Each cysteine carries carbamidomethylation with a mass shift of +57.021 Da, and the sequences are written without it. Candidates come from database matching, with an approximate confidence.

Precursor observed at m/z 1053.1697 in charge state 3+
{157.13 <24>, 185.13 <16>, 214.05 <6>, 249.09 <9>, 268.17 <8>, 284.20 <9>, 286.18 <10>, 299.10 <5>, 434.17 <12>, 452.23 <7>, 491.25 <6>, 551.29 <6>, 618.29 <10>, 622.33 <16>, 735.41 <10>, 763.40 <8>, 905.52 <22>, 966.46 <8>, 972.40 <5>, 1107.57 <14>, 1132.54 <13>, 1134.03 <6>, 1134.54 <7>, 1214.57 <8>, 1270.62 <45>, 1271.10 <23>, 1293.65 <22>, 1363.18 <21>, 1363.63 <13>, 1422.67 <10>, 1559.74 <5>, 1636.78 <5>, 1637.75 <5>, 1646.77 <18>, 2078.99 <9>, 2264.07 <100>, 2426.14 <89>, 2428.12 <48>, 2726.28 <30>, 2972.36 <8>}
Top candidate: AITM[Oxidation]GQLYGQFDAVSHEWSDGILAVNYR (high)
PTMs: oxidation on M4
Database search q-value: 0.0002
Neutral mass: 3156.487 Da
Residues whose order the peaks leave open: A1-I2, G5-Q6, L7-Y8, G9-Q10, D12-V14, S19-D20, G21-I22, N26-R28
Fragment assignments: 452.23: y3 +NYR; 551.29: y4 +V; 622.33: y5 +A; 735.41: y6 +L; 905.52: y8 +GI; 1107.57: y10 +SD; 1293.65: y11 +W; 1422.67: y12 +E; 1559.74: y13 +H; 1646.77: y14 +S; 966.46: y17^2 +DAV; 2078.99: y18 +F; 2264.07: y20 +GQ; 1132.54: y20^2; 1270.62: y22^2 +LY; 1363.18: y24^2 +GQ; 185.13: b2 +AI; 286.18: b3 +T; 618.29: b6 +M[Oxidation]GQ; 268.17: b3-H2O; 157.13: a2; 249.09: int. TM[Oxidation]; 284.20: int. GIL; 434.17: int. TM[Oxidation]GQ

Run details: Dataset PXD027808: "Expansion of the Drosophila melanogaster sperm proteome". Sample species: Drosophila melanogaster. Sperm in LDS buffer with reducing agent, 1D SDS-PAGE, in-gel trypsin digestion; nano C18 EASY-spray column, 120 min acetonitrile gradient; Q Exactive, data-dependent Top 20 MS/MS. Recorded for this sample: strain: w1118; material: sperm from seminal vesicles; time: 7 days old; medium: cornmeal medium. Peptides were produced with trypsin as the protease. Analysis was carried out on Q Exactive.